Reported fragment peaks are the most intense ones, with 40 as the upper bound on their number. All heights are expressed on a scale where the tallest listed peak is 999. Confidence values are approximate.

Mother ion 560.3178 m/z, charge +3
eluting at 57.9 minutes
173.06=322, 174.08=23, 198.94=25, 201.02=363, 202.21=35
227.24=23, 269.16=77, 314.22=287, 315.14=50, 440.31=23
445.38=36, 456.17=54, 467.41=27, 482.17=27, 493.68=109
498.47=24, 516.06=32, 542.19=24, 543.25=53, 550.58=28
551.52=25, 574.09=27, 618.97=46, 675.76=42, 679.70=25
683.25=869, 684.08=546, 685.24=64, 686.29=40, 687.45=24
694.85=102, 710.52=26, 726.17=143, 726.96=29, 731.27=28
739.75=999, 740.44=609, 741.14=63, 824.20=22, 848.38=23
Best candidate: SILPLSSVIDDVHGVK
Certainty: toss-up
Precursor neutral mass: 1677.932 Da
Fragment annotation:
173.06  a2
201.02  b2
314.22  b3
440.31  y4
493.68  y14+++
683.25  y13++
739.75  y14++

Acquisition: Taxon: Cutibacterium granulosum DSM 20700. For digestion, trypsin was used. Spectra from Orbitrap Fusion Lumos, fragmentation method CID. MS2 resolution: low (0.5 m/z tolerance).